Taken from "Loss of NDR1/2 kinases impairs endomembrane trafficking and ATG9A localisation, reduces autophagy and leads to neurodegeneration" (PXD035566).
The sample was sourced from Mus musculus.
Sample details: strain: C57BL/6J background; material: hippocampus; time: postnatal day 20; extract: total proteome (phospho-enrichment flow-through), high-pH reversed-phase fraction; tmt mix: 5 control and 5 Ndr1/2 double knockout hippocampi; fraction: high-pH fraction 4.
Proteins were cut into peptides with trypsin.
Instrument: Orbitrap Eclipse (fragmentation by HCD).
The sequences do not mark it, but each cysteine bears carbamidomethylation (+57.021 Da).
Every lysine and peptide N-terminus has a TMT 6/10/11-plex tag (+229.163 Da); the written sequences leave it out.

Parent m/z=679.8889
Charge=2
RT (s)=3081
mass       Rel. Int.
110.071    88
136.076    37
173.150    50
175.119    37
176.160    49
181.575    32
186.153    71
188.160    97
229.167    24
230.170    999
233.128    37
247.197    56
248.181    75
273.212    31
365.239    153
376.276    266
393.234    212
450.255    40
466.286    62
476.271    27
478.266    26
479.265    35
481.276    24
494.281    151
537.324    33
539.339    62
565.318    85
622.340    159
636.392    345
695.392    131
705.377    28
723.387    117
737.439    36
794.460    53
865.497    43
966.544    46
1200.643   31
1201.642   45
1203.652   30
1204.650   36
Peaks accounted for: {"y1": 376.276, "y2": 539.339, "y3": 636.392, "y4": 737.439, "y5": 794.460, "y6": 865.497, "y7": 966.544, "b1": 393.234, "b2": 494.281, "b3": 565.318, "b4": 622.340, "b5": 723.387, "b2-H2O": 476.271, "b5-H2O": 705.377, "a1": 365.239, "a2": 466.286, "a3": 537.324, "a5": 695.392, "imm. Y": 136.076, "tag ion": 230.170}
Sequences that fit: {"YTAGTPYK": "99%"}
Modified residues: only the fixed ones
Theoretical neutral mass: 1357.7647 Da
Intensity explained: 77%
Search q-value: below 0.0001
Source protein: Protein FAM168A (Fam168a, Q8BGZ2)
Observed mass: 1357.763 Da
Residues whose order the peaks leave open: none